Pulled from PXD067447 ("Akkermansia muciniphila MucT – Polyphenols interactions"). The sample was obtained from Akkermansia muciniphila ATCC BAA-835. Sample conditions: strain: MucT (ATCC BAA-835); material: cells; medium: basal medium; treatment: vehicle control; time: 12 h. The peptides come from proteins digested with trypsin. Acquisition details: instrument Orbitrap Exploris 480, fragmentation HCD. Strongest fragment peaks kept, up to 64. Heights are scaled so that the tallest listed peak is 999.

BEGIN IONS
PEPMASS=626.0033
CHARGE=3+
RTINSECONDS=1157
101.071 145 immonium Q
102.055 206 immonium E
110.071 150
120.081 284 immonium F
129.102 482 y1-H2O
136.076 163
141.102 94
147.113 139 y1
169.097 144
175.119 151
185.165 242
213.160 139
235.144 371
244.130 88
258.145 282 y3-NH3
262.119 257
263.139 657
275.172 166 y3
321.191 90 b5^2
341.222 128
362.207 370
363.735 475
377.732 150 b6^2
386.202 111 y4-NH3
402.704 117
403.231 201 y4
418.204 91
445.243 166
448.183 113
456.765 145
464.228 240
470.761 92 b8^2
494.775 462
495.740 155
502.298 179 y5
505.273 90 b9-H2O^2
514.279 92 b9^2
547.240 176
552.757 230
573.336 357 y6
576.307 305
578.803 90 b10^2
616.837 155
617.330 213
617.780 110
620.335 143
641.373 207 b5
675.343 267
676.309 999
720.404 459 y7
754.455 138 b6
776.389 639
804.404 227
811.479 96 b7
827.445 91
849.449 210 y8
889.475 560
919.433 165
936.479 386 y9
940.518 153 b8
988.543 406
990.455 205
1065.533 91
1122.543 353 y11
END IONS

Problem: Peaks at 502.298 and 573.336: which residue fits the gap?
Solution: Gap: 71.038 | Match: alanine (A) | Residue mass: 71.037

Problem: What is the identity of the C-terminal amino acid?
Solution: K, lysine.

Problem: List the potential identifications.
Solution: RLKNELGESEFAVQGAK
How sure: very strong

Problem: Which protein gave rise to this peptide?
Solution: HlyD family efflux transporter periplasmic adaptor subunit (Amuc_0694, B2UPZ6), residues 182 to 198.

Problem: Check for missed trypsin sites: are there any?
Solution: 2, on the C-terminal side of R1 and K3.